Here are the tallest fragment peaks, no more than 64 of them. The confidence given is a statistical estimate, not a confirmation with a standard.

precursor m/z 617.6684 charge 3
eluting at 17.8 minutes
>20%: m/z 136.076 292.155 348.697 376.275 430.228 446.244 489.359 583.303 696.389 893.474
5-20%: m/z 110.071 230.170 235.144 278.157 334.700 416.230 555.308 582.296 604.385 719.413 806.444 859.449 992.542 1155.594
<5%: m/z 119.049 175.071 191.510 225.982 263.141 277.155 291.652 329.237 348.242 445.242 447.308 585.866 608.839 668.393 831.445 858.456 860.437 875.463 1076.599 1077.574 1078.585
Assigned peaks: {"110.07": "immonium H", "136.08": "immonium Y", "175.07": "internal SS", "230.17": "whole tag", "235.14": "internal YV-CO", "263.14": "internal YV", "277.16": "internal IY", "292.16": "b3++", "348.70": "b4++", "376.28": "y1", "430.23": "b5++", "446.24": "b2", "489.36": "y2", "555.31": "a3", "583.30": "b3", "604.39": "y3", "668.39": "a4", "696.39": "b4", "719.41": "y4", "806.44": "y5", "859.45": "b5", "875.46": "y6-H2O", "893.47": "y6", "992.54": "y7"}
ID: (tmt)-TN(deam)HIYVSSDDIK(tmt) (confidence 98%)
Mods: a TMT 6/10/11-plex tag on the N-terminus, deamidation on N2 and a TMT 6/10/11-plex tag on K12; Molecular formula: C76[13C]8H133N17[15N]2O27; Precursor error: +0.3 ppm; Share of listed intensity explained: 87%; Bond coverage: 10 of 11; Protein's organism: Gallus gallus; Observed mass: 1849.983 Da; Order taken from the database: T1-N2

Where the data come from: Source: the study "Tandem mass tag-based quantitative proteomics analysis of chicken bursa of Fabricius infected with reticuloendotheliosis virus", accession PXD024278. The origin of the sample is Gallus gallus. Recorded for this sample: strain: specific-pathogen-free chicken; material: bursa of Fabricius; fraction: 5. The proteins had been digested by trypsin. Instrument: Q Exactive Plus (fragmentation by HCD).